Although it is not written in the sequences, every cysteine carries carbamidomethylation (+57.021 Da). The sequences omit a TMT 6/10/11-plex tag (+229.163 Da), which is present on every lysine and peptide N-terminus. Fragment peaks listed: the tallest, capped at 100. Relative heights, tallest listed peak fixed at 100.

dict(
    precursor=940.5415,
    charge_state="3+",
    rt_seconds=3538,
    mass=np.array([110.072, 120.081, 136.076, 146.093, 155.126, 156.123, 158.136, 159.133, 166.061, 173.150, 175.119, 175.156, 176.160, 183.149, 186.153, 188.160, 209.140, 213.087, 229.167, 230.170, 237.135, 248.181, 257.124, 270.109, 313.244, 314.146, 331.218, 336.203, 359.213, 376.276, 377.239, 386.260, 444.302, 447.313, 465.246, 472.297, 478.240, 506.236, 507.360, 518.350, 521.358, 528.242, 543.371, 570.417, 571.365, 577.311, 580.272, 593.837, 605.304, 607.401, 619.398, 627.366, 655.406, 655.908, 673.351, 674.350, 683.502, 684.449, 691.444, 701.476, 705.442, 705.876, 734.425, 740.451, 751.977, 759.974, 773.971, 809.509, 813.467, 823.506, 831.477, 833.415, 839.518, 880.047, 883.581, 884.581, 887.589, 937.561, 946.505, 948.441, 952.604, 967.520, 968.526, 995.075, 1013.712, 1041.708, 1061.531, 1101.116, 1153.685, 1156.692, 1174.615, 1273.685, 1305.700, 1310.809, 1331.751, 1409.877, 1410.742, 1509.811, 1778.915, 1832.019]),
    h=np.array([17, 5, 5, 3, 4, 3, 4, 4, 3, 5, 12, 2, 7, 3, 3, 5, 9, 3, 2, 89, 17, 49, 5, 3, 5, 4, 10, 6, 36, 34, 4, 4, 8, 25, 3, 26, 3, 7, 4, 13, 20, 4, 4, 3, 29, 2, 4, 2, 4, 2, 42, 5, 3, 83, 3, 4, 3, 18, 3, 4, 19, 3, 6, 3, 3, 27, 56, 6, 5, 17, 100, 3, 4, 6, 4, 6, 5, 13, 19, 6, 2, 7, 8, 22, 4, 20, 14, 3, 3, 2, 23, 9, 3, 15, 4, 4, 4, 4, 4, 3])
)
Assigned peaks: y1 +K at 376.276; y2 +A at 447.313; y3 +A at 518.350; y4 +T at 619.398; y5 +D at 734.425; y6 +P at 831.477; y7 +D at 946.505; y8 +D at 1061.531; y9 +L at 1174.615; y10 +V at 1273.685; y11 +H at 1410.742; y11++ at 705.876; y12 +V at 1509.811; y15 +PGD at 1778.915; b1 +E at 359.213; b2 +I at 472.297; b3 +V at 571.365; b4 +I at 684.449; b5 +K at 1041.708; b5++ at 521.358; b8 +PGD at 1310.809; b8++ at 655.908; b9 +V at 1409.877; b9++ at 705.442; b10++ +H at 773.971; b11++ +V at 823.506; b12++ +L at 880.047; b13++ +D at 937.561; b14++ +D at 995.075; b16++ +PD at 1101.116; y6-H2O at 813.467; y7-NH3++ at 465.246; a1 at 331.218; a2 at 444.302; a3 at 543.371; a5 at 1013.712; internal-VH-CO at 209.140; internal-DP at 213.087; internal-VH at 237.135; internal-PGD at 270.109; internal-VHV at 336.203; internal-PGDVH at 506.236; internal-VIK at 570.417; internal-PGDVHV at 605.304; internal-KPGD at 627.366; internal-IVIK at 683.502; imm. H at 110.072; cleaved tag at 230.170
Shortlist:
1. EIVIKPGDVHVLDDPDTAAK: 99%
PTMs: only the fixed ones; Cleavages seen: 17 of 19; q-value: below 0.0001; Order not fixed by the main ion series: P6-D8

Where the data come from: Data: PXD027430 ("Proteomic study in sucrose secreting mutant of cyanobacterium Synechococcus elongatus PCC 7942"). In terms of species, the sample is from Synechococcus elongatus PCC 7942 = FACHB-805. Digestion protease: trypsin. The mass spectrometer used for acquisition was Q Exactive HF.